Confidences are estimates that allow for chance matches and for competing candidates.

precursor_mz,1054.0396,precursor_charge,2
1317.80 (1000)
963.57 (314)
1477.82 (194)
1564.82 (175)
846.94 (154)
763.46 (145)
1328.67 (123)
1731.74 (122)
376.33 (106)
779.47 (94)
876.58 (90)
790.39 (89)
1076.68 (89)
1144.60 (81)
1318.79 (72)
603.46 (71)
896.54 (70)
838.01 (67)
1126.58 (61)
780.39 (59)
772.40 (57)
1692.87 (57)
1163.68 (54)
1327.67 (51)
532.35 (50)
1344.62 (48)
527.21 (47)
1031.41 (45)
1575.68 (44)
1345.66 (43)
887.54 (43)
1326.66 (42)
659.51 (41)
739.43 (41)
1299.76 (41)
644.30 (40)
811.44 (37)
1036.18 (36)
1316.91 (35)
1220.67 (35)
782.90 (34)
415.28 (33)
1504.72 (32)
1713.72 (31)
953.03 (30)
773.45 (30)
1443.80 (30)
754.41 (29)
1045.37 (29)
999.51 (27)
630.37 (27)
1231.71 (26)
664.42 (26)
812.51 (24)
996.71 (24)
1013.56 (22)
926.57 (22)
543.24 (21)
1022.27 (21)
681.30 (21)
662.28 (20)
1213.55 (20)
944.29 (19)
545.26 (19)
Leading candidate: DSLVQSC[Carbamidomethyl]PGSLSLC[Carbamidomethyl]AGVK[TMT6plex] (0.99)
Modified residues: carbamidomethylation on C7, carbamidomethylation on C14 and a TMT 6/10/11-plex tag on K18
Monoisotopic mass: 2106.0652 Da
Mass error: -0.3 ppm
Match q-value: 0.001
Organism: Homo sapiens
Measured neutral mass: 2106.065 Da
Order not fixed by the main ion series: G16-V17
Fragment assignments:
376.33	y1
415.28	b4
532.35	y3
543.24	b5
603.46	y4
630.37	b6
659.51	y11++
739.43	y12++
763.46	y5
772.40	b7-H2O
790.39	b7
846.94	y14++
876.58	y6
887.54	b8
896.54	y15++
926.57	b9-H2O
953.03	y16++
963.57	y7
996.71	y17++
1013.56	b10-H2O
1031.41	b10
1076.68	y8
1126.58	b11-H2O
1144.60	b11
1163.68	y9
1213.55	b12-H2O
1220.67	y10
1231.71	b12
1299.76	y11-H2O
1317.80	y11
1318.79	y11 isotope
1326.66	b13-H2O
1327.67	b13-NH3
1344.62	b13
1345.66	b13 isotope
1477.82	y12
1504.72	b14
1564.82	y13
1575.68	b15
1692.87	y14
1731.74	b17

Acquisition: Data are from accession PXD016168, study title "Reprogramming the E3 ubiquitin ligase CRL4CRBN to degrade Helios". This one is from Homo sapiens. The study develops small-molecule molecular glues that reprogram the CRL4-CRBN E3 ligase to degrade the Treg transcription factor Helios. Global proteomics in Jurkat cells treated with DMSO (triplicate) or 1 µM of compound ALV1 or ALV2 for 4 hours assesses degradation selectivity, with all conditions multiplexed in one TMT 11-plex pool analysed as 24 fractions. Experimental condition: run type: fraction series; strain: Jurkat; material: cells; health: T-cell acute lymphoblastic leukemia cell line; time: 4 hours; tmt channels: vehicle (DMSO) x3, ALV1 1 µM, ALV2 1 µM; fraction: 8. Digestion was done with trypsin. Fragmentation by CID; spectra measured on Orbitrap Fusion Lumos. Fragments were measured at unit resolution, so match them within 0.5 m/z.